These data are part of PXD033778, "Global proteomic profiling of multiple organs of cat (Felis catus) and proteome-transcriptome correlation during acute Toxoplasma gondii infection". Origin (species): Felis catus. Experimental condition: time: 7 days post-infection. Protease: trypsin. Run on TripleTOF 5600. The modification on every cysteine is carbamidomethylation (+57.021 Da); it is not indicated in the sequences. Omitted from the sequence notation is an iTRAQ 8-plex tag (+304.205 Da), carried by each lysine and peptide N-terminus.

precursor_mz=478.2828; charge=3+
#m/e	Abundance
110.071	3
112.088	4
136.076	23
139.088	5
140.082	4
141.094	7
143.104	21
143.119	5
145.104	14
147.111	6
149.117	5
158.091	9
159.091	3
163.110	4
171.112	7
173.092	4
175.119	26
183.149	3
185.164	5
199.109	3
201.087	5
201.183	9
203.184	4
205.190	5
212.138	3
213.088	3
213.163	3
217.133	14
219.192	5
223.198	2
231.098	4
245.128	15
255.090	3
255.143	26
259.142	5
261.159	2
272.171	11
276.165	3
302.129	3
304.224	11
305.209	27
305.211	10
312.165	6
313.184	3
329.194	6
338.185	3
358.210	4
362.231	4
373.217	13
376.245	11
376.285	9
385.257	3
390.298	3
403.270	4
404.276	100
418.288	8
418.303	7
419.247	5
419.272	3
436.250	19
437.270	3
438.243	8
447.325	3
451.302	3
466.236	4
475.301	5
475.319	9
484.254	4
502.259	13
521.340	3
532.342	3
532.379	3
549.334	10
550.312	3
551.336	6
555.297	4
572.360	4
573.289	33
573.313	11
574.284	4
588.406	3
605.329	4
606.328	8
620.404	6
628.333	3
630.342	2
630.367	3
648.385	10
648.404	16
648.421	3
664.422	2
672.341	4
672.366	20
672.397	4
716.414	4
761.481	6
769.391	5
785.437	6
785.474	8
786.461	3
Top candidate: VPFLVAETPR (confidence 99%)
Elemental formula: C60[13C]7H109N16[15N]O17
Mass error: -8.8 ppm
Matched intensity: 40%
Backbone bonds with an ion: 8 of 9
Source protein: 5'-AMP-activated protein kinase catalytic subunit alpha-1 (PRKAA1, A0ABI7Z430)
Protein positions: 392-401
Measured neutral mass: 1431.827 Da
Peak assignments:
- R-NH3 immonium, 112.09
- y1-NH3, 158.09
- y1, 175.12
- y2-NH3, 255.14
- y2, 272.17
- intact tag, 305.21
- int PFL, 358.21
- y3, 373.22
- a1, 376.29
- b1, 404.28
- y4-H2O, 484.25
- y4, 502.26
- y5-H2O, 555.30
- y5, 573.29
- a3, 620.40
- b3, 648.40
- y6, 672.37
- b4, 761.48
- y7, 785.44